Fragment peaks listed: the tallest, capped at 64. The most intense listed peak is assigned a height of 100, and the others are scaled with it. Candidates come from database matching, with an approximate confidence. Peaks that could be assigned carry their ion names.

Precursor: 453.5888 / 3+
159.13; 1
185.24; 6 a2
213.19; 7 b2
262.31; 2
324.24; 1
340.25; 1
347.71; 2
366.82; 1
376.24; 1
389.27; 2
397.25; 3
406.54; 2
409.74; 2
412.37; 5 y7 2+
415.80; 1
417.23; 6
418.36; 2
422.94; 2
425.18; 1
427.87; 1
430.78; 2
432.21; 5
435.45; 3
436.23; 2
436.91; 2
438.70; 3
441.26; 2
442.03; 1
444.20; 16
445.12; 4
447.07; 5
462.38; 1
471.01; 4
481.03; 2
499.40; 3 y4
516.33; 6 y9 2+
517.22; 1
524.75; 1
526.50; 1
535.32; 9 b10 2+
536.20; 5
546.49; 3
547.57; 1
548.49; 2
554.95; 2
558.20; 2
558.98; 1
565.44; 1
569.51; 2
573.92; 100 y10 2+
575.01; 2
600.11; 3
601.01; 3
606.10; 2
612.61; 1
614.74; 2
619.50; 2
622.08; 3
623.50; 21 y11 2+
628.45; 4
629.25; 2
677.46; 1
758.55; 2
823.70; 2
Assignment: IVDAHPNLPINR (prob. 99%)
Monoisotopic mass: 1357.7466 Da | Explained intensity: 54% | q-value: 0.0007 | Neutral mass: 1357.745 Da | Residues whose order the peaks leave open: A4-H5, P6-L8, P9-I10, N11-R12

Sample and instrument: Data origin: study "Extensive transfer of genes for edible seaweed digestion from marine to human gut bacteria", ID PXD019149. In terms of species, the sample is from Bacteroides thetaiotaomicron. Sample details: strain: 3731. Proteolysis was carried out with trypsin. Fragmentation: CID; instrument: LTQ Orbitrap Classic. Expect fragment mass errors of up to 0.5 m/z.